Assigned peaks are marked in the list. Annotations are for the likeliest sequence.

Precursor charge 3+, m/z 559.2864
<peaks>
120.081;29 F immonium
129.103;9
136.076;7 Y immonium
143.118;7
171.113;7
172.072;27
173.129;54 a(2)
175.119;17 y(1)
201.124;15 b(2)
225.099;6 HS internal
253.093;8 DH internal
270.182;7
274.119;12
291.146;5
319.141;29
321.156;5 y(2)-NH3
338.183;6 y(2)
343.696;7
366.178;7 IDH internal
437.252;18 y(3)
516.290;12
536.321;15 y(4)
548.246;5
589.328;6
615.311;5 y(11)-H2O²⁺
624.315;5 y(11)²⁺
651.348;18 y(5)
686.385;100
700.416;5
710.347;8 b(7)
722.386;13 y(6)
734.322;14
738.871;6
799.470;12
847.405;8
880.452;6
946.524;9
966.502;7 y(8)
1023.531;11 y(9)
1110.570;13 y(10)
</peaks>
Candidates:
* TVIDHSGPFADVVYR (confidence 99%)
Molecular formula: C76H114N20O23
Error: +0.5 ppm
Intensity explained: 48%
Bond coverage: 11 of 14
Protein: Ornithine cyclodeaminase (FUG_LOCUS220807, A0A2H3H8Q7)
Protein positions: 259-273
Measured neutral mass: 1674.837 Da

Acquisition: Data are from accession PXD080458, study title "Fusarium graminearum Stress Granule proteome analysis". Sampled organism(s): Fusarium graminearum. Recorded for this sample: extract: stress granule-enriched fraction. Digestion enzyme: trypsin. Source instrument: Q Exactive.